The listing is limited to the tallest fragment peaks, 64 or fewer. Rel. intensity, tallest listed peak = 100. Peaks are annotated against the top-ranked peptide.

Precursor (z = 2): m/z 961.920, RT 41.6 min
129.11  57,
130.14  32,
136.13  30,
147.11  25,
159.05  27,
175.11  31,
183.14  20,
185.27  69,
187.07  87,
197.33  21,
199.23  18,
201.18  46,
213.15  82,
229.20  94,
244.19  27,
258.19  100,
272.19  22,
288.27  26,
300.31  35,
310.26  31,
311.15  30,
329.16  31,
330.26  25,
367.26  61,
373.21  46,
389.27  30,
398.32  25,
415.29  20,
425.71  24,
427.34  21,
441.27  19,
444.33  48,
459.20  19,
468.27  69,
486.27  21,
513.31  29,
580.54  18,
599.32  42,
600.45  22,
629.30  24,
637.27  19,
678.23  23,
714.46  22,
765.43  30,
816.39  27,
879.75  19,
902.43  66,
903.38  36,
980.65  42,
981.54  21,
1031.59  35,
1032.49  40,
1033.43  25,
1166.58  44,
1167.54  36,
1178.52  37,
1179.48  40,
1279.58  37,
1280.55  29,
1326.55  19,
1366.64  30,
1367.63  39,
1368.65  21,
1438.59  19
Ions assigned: no assignments
Leading candidate: none found

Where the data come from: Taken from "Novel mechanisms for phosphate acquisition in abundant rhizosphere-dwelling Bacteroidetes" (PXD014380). Derived from Flavobacterium sp. 316. Experimental condition: strain: DSM2064 (UW101); treatment: phosphate replete; dose: 1.4 mM KH2PO4; medium: Minimal A medium with glucose. Enzymatic digestion was performed using trypsin. Source instrument: Orbitrap Fusion ETD. Fragment m/z values are accurate only to about 0.5.